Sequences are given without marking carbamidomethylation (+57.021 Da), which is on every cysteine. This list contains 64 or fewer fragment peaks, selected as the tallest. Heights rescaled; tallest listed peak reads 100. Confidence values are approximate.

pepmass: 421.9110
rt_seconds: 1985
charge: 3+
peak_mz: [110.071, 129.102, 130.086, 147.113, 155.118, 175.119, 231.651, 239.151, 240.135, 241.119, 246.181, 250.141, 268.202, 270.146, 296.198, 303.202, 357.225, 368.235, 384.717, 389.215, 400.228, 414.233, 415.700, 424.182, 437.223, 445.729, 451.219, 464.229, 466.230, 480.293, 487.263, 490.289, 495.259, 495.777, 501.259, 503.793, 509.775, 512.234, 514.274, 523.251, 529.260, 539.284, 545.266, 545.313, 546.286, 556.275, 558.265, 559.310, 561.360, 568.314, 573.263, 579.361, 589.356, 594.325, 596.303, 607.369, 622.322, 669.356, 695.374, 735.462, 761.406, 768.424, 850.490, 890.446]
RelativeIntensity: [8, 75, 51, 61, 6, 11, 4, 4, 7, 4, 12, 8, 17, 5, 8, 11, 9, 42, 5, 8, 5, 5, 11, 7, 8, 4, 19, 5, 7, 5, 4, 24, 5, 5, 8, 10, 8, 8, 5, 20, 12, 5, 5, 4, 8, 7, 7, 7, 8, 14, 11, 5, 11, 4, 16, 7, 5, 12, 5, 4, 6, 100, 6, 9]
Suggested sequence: KEGVDVRPHVK
Certainty: 99%
Close rivals: nothing close
Modified residues: none
Elemental formula: C55H94N18O16
Precursor mass error: +1.3 ppm
Explained intensity: 46%
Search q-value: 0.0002
Species: Dehalobacter restrictus
Order taken from the database: G3-V4, V6-R7, P8-H9
Interpreted peaks: 147.11 = y1 +K | 246.18 = y2 +V | 480.29 = y4 +PH | 735.46 = y6 +VR | 368.24 = y6++ | 850.49 = y7 +D | 503.79 = y9++ +GV | 568.31 = y10++ +E | 414.23 = b4 | 529.26 = b5 +D | 509.78 = b9++ | 559.31 = b10++ +V | 129.10 = y1-H2O | 130.09 = y1-NH3 | 240.14 = b2-H2O | 241.12 = b2-NH3 | 512.23 = b5-NH3 | 501.26 = b9-NH3++ | 490.29 = internal-VRPH | 110.07 = immonium H

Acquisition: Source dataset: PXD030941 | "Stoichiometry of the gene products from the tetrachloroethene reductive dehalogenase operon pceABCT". Species sampled: Dehalobacter restrictus. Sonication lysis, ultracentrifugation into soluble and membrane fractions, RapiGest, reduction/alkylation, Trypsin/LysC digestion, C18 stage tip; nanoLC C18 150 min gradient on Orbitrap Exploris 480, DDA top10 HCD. Proteolysis: trypsin. Acquired on Orbitrap Exploris 480 with HCD.